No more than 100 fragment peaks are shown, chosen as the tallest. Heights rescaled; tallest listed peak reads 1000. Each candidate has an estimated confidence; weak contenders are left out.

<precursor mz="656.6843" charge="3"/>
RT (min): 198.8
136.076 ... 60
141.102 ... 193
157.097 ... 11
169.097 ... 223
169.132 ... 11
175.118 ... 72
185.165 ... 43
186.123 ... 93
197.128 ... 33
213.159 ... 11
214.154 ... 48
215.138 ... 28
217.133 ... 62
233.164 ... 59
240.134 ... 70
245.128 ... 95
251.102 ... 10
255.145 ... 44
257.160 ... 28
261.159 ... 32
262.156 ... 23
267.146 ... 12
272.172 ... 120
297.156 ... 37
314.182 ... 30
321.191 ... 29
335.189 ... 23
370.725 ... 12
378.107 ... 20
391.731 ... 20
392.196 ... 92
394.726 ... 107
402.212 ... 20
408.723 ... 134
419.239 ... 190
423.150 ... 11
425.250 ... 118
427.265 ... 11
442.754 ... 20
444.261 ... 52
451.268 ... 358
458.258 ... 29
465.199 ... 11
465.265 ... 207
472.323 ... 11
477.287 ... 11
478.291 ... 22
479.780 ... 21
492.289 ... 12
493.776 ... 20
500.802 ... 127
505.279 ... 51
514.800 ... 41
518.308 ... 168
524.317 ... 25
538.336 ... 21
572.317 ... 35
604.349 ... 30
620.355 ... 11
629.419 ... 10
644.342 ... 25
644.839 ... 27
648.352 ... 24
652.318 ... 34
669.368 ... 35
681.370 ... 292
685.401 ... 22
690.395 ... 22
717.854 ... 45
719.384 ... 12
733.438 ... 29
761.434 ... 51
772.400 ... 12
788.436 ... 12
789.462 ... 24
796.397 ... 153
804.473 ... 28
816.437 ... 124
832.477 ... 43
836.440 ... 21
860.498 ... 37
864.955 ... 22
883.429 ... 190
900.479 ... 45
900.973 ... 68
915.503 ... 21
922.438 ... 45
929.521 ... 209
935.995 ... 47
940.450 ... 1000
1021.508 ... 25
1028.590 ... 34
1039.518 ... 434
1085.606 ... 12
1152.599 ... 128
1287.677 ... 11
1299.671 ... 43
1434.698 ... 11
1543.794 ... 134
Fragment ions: 175.118 (y1), 272.172 (y2), 419.239 (y3), 518.308 (y4), 681.370 (y5), 796.397 (y6), 883.429 (y7), 940.450 (y8), 1039.518 (y9), 1152.599 (y10), 1299.671 (y11), 1543.794 (y13), 772.400 (y13²⁺), 836.440 (y14²⁺), 864.955 (y15²⁺), 900.479 (y16²⁺), 935.995 (y17²⁺), 169.097 (b2), 240.134 (b3), 297.156 (b4), 425.250 (b5), 669.368 (b7), 335.189 (b7²⁺), 816.437 (b8), 408.723 (b8²⁺), 929.521 (b9), 465.265 (b9²⁺), 1028.590 (b10), 514.800 (b10²⁺), 1085.606 (b11), 1287.677 (b13), 644.342 (b13²⁺), 255.145 (y2-NH3), 402.212 (y3-NH3), 922.438 (y8-H2O), 1021.508 (y9-H2O), 505.279 (b6-NH3), 141.102 (a2), 157.097 (int(VG)), 185.165 (int(LV-CO)), 186.123 (int(GK)), 213.159 (int(LV)), 217.133 (int(PF-CO)), 233.164 (int(FL-CO)), 245.128 (int(PF)), 257.160 (int(AGK)), 261.159 (int(FL)), 392.196 (int(PFF)), 423.150 (int(GSDY)), 465.199 (int(SDYV)), 604.349 (int(PFFLV)), 136.076 (immonium Y), 644.839 (b13²⁺ M+1)
Call: PAAGKPFFLVGSDYVFPR, probability 99%
Modifications: none
Molecular formula: C96H138N22O23
Backbone bonds with an ion: 16 of 17
Neutral mass: 1967.031 Da
Termini: one end was not made by the enzyme
Order not shown by the fragments: P6-F7

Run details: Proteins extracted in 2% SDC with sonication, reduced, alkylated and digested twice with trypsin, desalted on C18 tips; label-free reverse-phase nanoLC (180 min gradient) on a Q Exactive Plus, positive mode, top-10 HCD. Recorded for this sample: organism: Synechococcus; treatment: uninfected. The proteins were cleaved with trypsin. The spectra were recorded with HCD fragmentation.